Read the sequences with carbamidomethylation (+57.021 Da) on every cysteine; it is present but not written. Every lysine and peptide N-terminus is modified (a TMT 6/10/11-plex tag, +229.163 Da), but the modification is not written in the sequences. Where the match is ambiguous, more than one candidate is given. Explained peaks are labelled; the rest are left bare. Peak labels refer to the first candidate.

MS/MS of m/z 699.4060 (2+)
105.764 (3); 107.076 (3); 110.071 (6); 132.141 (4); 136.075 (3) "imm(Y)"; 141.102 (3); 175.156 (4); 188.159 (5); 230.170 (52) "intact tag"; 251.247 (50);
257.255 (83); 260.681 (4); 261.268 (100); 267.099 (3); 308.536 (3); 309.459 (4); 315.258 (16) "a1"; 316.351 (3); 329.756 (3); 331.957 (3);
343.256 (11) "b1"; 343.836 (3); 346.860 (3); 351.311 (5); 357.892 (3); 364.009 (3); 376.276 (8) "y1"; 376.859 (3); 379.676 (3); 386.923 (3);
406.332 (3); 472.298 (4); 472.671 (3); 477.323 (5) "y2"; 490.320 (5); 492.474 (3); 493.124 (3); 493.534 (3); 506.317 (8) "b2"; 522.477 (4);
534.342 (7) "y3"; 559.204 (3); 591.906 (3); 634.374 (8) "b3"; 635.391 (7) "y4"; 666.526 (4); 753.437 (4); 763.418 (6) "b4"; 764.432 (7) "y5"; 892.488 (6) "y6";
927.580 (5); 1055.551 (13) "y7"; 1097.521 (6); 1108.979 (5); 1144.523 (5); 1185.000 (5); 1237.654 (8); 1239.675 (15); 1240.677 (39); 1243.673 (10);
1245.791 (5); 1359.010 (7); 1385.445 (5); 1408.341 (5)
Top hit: IYQETGTK
Estimated confidence: 99%
Formula: C57[13C]8H106N12[15N]2O19
Intensity explained: 25%
Backbone bonds with an ion: 7 of 7
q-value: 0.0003
Neutral mass: 1396.797 Da

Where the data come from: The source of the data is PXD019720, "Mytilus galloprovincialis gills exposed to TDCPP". Taxon: Mytilus galloprovincialis. Sample details: run type: fraction series; material: gills; mixed conditions: control, solvent control (acetone) and TDCPP 10 µg/L at 7 and 28 days; extract: high pH reversed-phase peptide fraction; fraction: fraction 4. Cleavage enzyme: trypsin. Spectrometer: LTQ Orbitrap Elite.